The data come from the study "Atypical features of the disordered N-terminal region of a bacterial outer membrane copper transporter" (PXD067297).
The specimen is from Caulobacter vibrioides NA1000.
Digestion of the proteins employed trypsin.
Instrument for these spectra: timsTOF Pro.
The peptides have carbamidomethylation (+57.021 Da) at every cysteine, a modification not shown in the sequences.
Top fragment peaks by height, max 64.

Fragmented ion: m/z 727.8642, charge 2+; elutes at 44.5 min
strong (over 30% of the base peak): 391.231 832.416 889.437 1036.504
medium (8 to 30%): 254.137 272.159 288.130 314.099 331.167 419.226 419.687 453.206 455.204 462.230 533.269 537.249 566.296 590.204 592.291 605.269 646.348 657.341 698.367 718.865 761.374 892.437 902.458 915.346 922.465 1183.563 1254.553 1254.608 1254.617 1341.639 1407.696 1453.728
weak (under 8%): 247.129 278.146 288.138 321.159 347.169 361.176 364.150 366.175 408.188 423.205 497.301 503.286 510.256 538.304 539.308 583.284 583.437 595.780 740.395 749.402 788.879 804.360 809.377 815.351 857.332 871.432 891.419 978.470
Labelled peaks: 462.230 -> y4, 533.269 -> y5, 646.348 -> y6, 761.374 -> y7, 832.416 -> y8, 889.437 -> y9, 1036.504 -> y10, 1183.563 -> y11, 592.291 -> y11++, 1254.608 -> y12, 1341.639 -> y13, 272.159 -> b3, 419.226 -> b4, 566.296 -> b5, 809.377 -> b8, 922.465 -> b9, 871.432 -> y9-H2O, 583.284 -> y11-H2O++, 391.231 -> a4, 538.304 -> a5, 718.865 -> precursor-H2O++, 423.205 -> int AFFG
Suggested sequence: LSAFFGADLATADR - near certain, 99%
Mods: none
Chemical formula: C65H99N17O21
Explained intensity: 59%